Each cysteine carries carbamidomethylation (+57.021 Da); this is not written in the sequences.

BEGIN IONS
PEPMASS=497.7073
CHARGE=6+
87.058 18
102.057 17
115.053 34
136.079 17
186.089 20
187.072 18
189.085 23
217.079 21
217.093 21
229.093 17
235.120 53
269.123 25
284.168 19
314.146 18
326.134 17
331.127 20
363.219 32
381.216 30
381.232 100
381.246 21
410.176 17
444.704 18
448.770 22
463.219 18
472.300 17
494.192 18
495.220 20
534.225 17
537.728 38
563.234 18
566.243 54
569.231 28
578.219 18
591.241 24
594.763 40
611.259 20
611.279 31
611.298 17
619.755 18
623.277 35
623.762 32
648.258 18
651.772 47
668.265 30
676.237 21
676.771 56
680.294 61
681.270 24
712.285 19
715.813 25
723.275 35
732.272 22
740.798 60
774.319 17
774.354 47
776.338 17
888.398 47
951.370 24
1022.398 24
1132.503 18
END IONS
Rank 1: TDNAGDQHGGGGGGGGGAGAAGGGGGGENYDDPHK, 99%
Mods: none
Monoisotopic mass: 2980.1953 Da
Precursor error: +1.6 ppm
Explained intensity: 64%
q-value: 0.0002
Protein's organism: Homo sapiens
Order taken from the database: T1-D2, A4-G12, G27-E28, H34-K35
Peaks accounted for:
| m/z | ion |
|---|---|
| 284.17 | y2+ |
| 381.23 | y3+ |
| 611.28 | y5+ |
| 774.35 | y6+ |
| 888.40 | y7+ |
| 444.70 | y7++ |
| 537.73 | y9++ |
| 566.24 | y10++ |
| 594.76 | y11++ |
| 623.28 | y12++ |
| 651.77 | y13++ |
| 680.29 | y14++ |
| 715.81 | y15++ |
| 217.08 | b2+ |
| 331.13 | b3+ |
| 534.23 | b12++ |
| 591.24 | b14++ |
| 619.76 | b15++ |
| 648.26 | b16++ |
| 676.77 | b17++ |
| 712.29 | b18++ |
| 740.80 | b19++ |
| 363.22 | y3-H2O+ |
| 668.27 | b17-NH3++ |
| 732.27 | b19-NH3++ |
| 189.09 | a2+ |
| 186.09 | internal NA |
| 187.07 | internal GE |
| 229.09 | internal GGGG |
| 235.12 | internal PH |
| 102.06 | immonium E |
| 136.08 | immonium Y |

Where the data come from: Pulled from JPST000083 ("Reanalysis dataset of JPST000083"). The origin of the sample is Homo sapiens. Peptides were generated by digestion with trypsin. Acquired on TripleTOF 5600.